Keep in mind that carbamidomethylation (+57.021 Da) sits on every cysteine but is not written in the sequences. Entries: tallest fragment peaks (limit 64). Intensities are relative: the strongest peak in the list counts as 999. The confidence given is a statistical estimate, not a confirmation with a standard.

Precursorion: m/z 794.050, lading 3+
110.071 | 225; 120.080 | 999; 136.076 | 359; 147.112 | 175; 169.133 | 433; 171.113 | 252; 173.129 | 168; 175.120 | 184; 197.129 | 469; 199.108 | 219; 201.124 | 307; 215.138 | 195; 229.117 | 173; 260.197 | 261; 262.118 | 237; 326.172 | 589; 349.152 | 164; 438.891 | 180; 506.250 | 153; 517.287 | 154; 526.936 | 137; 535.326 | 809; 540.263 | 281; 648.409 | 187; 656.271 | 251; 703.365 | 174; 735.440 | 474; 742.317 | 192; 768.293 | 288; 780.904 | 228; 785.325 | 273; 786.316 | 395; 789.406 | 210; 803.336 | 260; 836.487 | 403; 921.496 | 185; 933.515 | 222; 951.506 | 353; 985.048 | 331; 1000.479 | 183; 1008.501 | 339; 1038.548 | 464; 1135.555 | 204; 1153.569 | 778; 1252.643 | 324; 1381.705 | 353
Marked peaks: 147.11 = y1 +K | 260.20 = y2 +L | 535.33 = y4 +FQ | 648.41 = y5 +I | 735.44 = y6 +S | 836.49 = y7 +T | 951.51 = y8 +D | 1038.55 = y9 +S | 1153.57 = y10 +D | 1252.64 = y11 +V | 789.41 = y14++ +PVE | 262.12 = b2 +FN | 349.15 = b3 +S | 656.27 = b6 +SYG | 803.34 = b7 +F | 933.52 = y8-H2O | 1135.56 = y10-H2O | 780.90 = y14-NH3++ | 785.33 = b7-H2O | 786.32 = b7-NH3 | 169.13 = internal-PV-CO | 173.13 = internal-SI-CO | 197.13 = internal-PV | 201.12 = internal-SI | 229.12 = internal-VE | 326.17 = internal-PVE | 540.26 = internal-PVEVD | 120.08 = imm. F | 136.08 = imm. Y
Peptide call: FNSSYGFPVEVDSDTSIFQLK 99%
Molecular formula: C109H158N24O36
Share of listed intensity explained: 74%
Bond coverage: 14 of 20
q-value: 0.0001
Order not fixed by the main ion series: F1-N2, S4-G6, P8-E10, F18-Q19

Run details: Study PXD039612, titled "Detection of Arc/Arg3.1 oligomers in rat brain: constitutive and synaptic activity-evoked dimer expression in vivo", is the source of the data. The analysed material came from Rattus norvegicus. Cleaved with trypsin. Fragmentation was carried out by HCD, with Orbitrap Exploris 480 as the instrument.